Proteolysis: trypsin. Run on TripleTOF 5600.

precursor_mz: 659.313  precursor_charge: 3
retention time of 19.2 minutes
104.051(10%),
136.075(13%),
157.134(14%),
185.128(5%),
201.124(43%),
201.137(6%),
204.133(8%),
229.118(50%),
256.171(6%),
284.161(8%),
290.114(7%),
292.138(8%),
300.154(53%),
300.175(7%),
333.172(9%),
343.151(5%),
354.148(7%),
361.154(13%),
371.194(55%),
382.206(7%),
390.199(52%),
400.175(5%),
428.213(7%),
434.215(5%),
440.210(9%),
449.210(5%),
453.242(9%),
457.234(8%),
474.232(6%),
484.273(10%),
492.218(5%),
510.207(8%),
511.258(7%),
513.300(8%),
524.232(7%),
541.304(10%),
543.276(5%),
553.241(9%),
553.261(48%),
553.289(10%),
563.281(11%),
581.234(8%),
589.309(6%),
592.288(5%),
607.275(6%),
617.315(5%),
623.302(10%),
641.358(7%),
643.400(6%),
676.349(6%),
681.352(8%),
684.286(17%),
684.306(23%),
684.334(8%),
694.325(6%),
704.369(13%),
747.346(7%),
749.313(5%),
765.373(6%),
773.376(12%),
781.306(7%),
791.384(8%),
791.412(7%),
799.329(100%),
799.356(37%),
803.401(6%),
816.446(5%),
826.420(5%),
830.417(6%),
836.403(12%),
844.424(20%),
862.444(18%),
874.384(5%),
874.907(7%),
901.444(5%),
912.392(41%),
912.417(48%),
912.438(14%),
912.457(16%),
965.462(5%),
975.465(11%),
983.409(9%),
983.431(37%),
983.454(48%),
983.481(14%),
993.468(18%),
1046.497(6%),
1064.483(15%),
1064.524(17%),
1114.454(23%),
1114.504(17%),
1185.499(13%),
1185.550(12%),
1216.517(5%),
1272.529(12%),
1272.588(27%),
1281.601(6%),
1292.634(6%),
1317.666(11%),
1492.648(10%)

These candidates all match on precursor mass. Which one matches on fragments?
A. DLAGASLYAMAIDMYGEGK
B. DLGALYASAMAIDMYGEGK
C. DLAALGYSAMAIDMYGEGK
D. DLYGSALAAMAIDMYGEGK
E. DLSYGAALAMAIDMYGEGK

Best fit: C

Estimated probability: 0.99
Annotated peaks:
- y2, 204.133
- y3, 333.172
- y4, 390.199
- y5, 553.261
- y6, 684.306
- y7, 799.329
- y7^2+, 400.175
- y8, 912.417
- y9, 983.454
- y10, 1114.504
- y11, 1185.550
- y14, 1492.648
- b2, 229.118
- b3, 300.154
- b4, 371.194
- b5, 484.273
- b6, 541.304
- b7, 704.369
- b8, 791.384
- b9, 862.444
- b10, 993.468
- b11, 1064.524
- b13, 1292.634
- y7-18, 781.306
- b8-18, 773.376
- b9-18, 844.424
- b10-18, 975.465
- b11-18, 1046.497
- a2, 201.124
- internal LA-28, 157.134
- internal LA, 185.128
- internal SAMA, 361.154
- imm. M, 104.051
- imm. Y, 136.075